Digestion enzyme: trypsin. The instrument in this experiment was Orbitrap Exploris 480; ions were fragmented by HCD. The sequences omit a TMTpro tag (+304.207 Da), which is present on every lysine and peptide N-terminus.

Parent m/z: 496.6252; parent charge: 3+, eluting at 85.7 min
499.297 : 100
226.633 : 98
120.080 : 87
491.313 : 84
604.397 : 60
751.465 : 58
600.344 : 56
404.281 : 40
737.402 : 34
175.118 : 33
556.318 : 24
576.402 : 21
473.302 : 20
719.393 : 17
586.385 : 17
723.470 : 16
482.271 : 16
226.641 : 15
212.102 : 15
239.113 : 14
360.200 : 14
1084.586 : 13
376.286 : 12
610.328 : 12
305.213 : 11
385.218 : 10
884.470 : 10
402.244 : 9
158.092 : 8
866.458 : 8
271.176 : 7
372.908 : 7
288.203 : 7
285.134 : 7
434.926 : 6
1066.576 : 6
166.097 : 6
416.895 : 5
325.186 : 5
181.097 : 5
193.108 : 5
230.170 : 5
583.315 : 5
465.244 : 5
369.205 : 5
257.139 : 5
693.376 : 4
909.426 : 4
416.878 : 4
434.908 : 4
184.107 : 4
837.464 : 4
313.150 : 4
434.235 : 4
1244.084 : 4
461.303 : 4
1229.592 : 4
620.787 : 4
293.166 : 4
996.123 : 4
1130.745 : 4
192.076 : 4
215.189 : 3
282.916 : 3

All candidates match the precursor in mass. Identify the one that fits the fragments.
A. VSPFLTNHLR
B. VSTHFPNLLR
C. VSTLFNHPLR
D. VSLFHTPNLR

Answer: D
b and y ions with a match: 5 for A, 5 for B, 5 for C and 13 for D.

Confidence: very high, 99%
What each peak is:
175.118: y1
288.203: y2
402.244: y3
499.297: y4
600.344: y5
737.402: y6
369.205: y6++
884.470: y7
1084.586: y9
404.281: b1
491.313: b2
604.397: b3
751.465: b4
158.092: y1-NH3
271.176: y2-NH3
385.218: y3-NH3
482.271: y4-NH3
583.315: y5-NH3
719.393: y6-H2O
360.200: y6-H2O++
866.458: y7-H2O
1066.576: y9-H2O
473.302: b2-H2O
586.385: b3-H2O
376.286: a1
576.402: a3
723.470: a4
184.107: internal-PN-CO
212.102: internal-PN
239.113: internal-HT
257.139: internal-FH-CO
285.134: internal-FH
313.150: internal-TPN
325.186: internal-PNL
120.080: F immonium
305.213: whole tag